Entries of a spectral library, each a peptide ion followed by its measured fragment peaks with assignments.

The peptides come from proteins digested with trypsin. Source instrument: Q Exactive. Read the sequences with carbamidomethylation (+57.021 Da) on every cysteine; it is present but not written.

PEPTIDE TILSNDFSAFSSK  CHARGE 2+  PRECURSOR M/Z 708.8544
101.07  100
102.06  15
110.07  41
120.08  77 (F immonium)
129.10  213 (y1-H2O)
130.09  179 (y1-NH3)
136.08  50
142.12  46
147.11  212 (y1)
157.10  41
169.13  20
173.05  17
173.13  37 (int LS-CO)
185.09  46
187.14  999 (a2)
197.13  16 (b2-H2O)
199.18  175 (int IL-CO)
201.12  64 (int LS)
215.14  300 (b2)
226.12  15
227.17  69 (int IL)
234.15  44 (y2)
244.13  18
256.16  16
260.20  48
280.17  17
285.23  60
288.13  17 (int FSA-H2O)
298.18  18
306.15  17 (int FSA)
317.11  38 (int SND)
321.18  81 (y3)
403.16  15
443.86  25
465.23  14
468.24  103 (y4)
488.28  23
533.21  15
539.28  60 (y5)
626.31  114 (y6)
635.37  18
650.39  19
677.31  19
748.30  15
752.27  14
763.47  78
773.38  55 (y7)
774.37  17 (b7-NH3)
796.83  14
801.45  21
847.45  36
888.41  38 (y8)
958.51  14
975.55  205
976.54  52
1029.56  17
1072.47  17 (y10-NH3)
1089.48  148 (y10)
1130.59  26
1140.57  16
1191.61  40
1202.56  44 (y11)
1204.56  16
1323.81  17
Assignment confidence: very high

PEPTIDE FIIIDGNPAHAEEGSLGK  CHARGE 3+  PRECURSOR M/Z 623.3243
110.07  132 (H immonium)
120.08  924 (F immonium)
127.05  27
129.10  155 (y1-H2O)
130.09  82 (y1-NH3)
136.08  34
141.10  27 (int PA-CO)
147.11  107 (y1)
169.10  31 (int PA)
173.06  28 (int DG)
175.12  46
185.17  116
186.12  79 (y2-H2O)
199.18  258 (int II-CO)
201.12  29 (int SL)
204.13  296 (y2)
205.10  25
209.10  56 (int AH)
213.16  99
227.18  54 (int II)
229.12  54 (int ID)
233.17  999 (a2)
261.16  458 (b2)
287.10  98 (int DGN)
306.16  35 (int PAH)
317.22  68 (y3)
374.24  57 (b3)
389.25  31
400.18  29 (int IDGN)
438.16  43
461.27  72 (y5)
500.26  29
506.24  27 (int PAHAE)
528.25  33
561.30  29
590.32  48 (y6)
592.25  35
635.28  42 (int PAHAEE)
660.33  26
663.28  35
689.36  30
692.31  33
719.36  81 (y7)
724.32  27
757.38  144
761.32  30
779.33  36
790.40  202 (y8)
802.44  34
909.44  26 (y9-H2O)
927.45  341 (y9)
932.49  53
933.48  24
998.49  71 (y10)
1031.56  45
1065.43  35
1095.54  484 (y11)
1160.49  35
1178.50  30
1266.61  100 (y13)
1364.61  42 (y14-NH3)
1381.62  253
1477.69  25 (y15-NH3)
1494.71  83 (y15)
Assignment confidence: very high

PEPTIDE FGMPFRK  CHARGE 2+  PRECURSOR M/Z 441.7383
101.07  18
104.05  412 (M immonium)
110.07  180
112.09  29 (R-NH3 immonium)
113.07  52
115.09  26
116.07  23
120.08  999 (F immonium)
128.11  30
129.10  199 (y1-H2O)
130.07  60
130.09  68 (y1-NH3)
132.08  79
136.08  381
143.12  23
147.11  92 (y1)
158.09  33
159.09  189
161.08  21
170.06  20
171.11  25
173.13  640
175.12  174
177.10  125 (a2)
185.06  22
201.12  65
205.10  262 (b2)
217.13  55
221.09  32
234.15  66
237.14  20
244.17  35
245.13  35
253.09  42
286.15  41
286.19  49 (y2-NH3)
291.17  59
303.18  77
303.21  21 (y2)
322.19  40
346.14  33
348.19  179
384.21  36
390.69  212
391.18  86
401.23  45 (int PFR)
402.21  39
416.26  81
419.24  366
420.71  46
433.26  23 (y3-NH3)
450.28  67 (y3)
455.15  48
461.27  51
518.30  192
530.31  82 (y4-NH3)
547.34  632 (y4)
550.29  41
607.30  139
678.37  67 (y5)
681.36  171
691.29  31
735.40  225 (y6)
824.40  129
Assignment confidence: very high